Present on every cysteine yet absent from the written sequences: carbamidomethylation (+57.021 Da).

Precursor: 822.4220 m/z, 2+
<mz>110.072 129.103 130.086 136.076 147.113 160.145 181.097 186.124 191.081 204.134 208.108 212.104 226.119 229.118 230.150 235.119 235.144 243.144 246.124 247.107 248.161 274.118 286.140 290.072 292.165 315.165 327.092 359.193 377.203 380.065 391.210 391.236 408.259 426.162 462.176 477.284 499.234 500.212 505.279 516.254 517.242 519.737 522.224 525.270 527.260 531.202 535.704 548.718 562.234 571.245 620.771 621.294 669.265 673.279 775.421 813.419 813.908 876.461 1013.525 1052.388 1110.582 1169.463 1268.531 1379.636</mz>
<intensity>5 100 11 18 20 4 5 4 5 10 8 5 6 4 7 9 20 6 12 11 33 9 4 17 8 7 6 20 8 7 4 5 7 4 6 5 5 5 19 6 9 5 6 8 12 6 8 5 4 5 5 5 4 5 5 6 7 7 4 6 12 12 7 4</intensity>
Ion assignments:
m/z 147.113: y1
m/z 248.161: y2
m/z 377.203: y3
m/z 775.421: y7
m/z 876.461: y8
m/z 1013.525: y9
m/z 1110.582: y10
m/z 129.103: y1-18
m/z 130.086: y1-17
m/z 230.150: y2-18
m/z 359.193: y3-18
m/z 274.118: b2-18
m/z 516.254: b4-18
m/z 517.242: b4-17
m/z 519.737: b9-17^2+
m/z 813.419: p-18^2+
m/z 813.908: p-17^2+
m/z 286.140: internal GEV
m/z 110.072: imm(H)
m/z 136.076: imm(Y)
Rank 1: QYKNPHTGEVIETK
Assignment confidence: almost certain, 99%
Modifications: none; Elemental formula: C72H114N20O24; Calculated mass: 1642.8315 Da; Precursor mass error: -1.2 ppm; Matched intensity: 48%; Bonds covered: 7 of 13; Protein match: MvaT (mvaT, Q9HW86); Organism: Pseudomonas aeruginosa; Observed mass: 1642.829 Da; Stretches of unproven order: Q1-N4, G8-I11

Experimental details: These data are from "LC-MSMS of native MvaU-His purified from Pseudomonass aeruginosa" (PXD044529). The specimen is from Pseudomonas aeruginosa PAO1. Experimental condition: strain: MPAO1 mvaU-His; material: purified MvaU-His protein (gel band). The proteins were cleaved with trypsin. Instrument = Q Exactive.